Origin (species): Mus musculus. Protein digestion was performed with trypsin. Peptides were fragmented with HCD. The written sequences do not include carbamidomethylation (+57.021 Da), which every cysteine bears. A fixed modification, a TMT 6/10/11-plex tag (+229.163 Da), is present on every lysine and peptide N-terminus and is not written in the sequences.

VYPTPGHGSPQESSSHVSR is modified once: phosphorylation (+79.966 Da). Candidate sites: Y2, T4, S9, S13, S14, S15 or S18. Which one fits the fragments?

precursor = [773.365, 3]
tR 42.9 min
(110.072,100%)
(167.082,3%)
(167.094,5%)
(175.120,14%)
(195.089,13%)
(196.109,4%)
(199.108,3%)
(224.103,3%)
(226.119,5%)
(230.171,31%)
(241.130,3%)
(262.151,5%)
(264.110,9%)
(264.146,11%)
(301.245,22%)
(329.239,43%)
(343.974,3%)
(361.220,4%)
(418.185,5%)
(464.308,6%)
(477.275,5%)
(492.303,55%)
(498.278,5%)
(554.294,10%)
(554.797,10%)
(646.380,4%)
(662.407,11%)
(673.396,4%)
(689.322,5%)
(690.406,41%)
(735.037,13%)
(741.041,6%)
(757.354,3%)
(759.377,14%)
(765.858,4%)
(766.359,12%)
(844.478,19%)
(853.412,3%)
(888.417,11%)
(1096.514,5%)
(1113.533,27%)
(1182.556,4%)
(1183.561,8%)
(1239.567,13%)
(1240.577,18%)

The modified residue is S9: VYPTPGHGS(ph)PQESSSHVSR. What is seen for y7 at 759.377, y8 at 888.417 and y10 at 1113.533 fits S9 and does not fit S13. Supporting ion data: b4 at 690.406 and b6 at 844.478. Fit: S9, not T4. The ions y7 at 759.377, y8 at 888.417 and y10 at 1113.533 fit S9 and not S14.

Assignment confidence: firm, 99%
Matched peaks: 110.072 [immonium H] | 167.094 [int. GH-CO] | 175.120 [y1] | 195.089 [int. GH] | 199.108 [int. PT] | 226.119 [int. PQ] | 230.171 [tag ion] | 241.130 [y4-NH3^2] | 262.151 [y2] | 301.245 [a1] | 329.239 [b1] | 361.220 [y3] | 464.308 [a2] | 492.303 [b2] | 498.278 [y4] | 554.294 [b9-H3PO4^2] | 554.797 [b9-H3PO4^2 13C] | 662.407 [a4] | 690.406 [b4] | 759.377 [y7] | 765.858 [y15-H3PO4^2] | 844.478 [b6] | 888.417 [y8] | 1096.514 [y10-NH3] | 1113.533 [y10] | 1182.556 [y11-H3PO4] | 1239.567 [y12-H3PO4] | 1240.577 [y12-H3PO4 13C]